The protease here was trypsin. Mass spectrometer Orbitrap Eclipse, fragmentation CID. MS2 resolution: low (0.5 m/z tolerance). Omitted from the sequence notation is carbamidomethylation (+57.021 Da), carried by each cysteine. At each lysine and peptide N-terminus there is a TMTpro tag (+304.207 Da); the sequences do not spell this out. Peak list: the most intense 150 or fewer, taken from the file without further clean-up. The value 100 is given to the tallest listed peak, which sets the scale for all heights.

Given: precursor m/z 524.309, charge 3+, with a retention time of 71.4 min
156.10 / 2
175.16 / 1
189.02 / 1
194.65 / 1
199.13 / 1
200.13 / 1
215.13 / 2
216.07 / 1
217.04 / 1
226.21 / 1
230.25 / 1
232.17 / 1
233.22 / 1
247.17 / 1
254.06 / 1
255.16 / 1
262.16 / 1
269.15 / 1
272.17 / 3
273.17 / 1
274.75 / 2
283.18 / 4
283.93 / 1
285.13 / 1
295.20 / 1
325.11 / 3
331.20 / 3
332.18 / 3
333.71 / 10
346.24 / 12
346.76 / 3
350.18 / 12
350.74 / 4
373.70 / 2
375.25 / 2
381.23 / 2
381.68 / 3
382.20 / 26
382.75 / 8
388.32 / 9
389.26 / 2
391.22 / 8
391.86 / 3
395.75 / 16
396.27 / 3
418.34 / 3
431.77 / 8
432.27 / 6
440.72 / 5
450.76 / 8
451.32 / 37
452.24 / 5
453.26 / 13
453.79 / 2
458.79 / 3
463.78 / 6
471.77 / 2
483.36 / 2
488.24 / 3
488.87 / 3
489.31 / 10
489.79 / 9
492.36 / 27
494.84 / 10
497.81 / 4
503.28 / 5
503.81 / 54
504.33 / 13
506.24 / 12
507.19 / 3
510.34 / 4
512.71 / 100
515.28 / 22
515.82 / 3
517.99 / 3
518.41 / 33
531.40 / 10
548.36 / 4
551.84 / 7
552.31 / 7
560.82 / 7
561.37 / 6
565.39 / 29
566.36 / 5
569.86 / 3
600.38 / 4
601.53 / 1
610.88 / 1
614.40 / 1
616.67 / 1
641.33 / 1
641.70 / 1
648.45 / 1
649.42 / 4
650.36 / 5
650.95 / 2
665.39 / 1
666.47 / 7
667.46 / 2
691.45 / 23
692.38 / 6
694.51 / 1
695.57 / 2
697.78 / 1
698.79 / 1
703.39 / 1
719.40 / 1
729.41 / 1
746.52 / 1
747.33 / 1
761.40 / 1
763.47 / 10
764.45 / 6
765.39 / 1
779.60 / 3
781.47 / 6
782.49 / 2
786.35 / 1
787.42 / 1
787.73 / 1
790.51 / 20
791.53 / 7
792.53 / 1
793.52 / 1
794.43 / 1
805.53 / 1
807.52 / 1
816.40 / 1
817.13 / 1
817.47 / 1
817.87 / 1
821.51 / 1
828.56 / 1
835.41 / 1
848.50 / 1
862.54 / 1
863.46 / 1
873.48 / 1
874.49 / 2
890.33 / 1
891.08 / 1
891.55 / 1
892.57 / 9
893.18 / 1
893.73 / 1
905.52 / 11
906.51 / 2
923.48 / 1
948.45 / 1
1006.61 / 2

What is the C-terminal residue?
Residue: lysine (K).

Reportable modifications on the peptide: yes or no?
No reportable modification.

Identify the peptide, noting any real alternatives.
LLCVDTNK
Conf.: secure, 99%

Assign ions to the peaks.
503.81 b6^2, 451.32 y1, 518.41 p-18^3, 565.39 y2, 382.20 y4-18^2, 691.45 b3, 790.51 b4, 395.75 b4^2, 453.26 b5^2, 346.24 b3^2, 905.52 b5, 531.40 b2, 333.71 y3^2, 763.47 y4-18, 494.84 b6-18^2, 391.22 y4^2, 431.77 y5-18^2, 560.82 b7^2, 791.53 b4 iso1, 666.47 y3, 692.38 b3 iso1, 781.47 y4, 566.36 y2 iso1, 452.24 y1 iso1, 548.36 y2-17, 649.42 y3-17, 418.34 b1, 906.51 b5 iso1, 1006.61 b6, 782.49 y4 iso1, 667.46 y3 iso1

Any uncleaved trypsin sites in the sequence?
Missed sites: 0.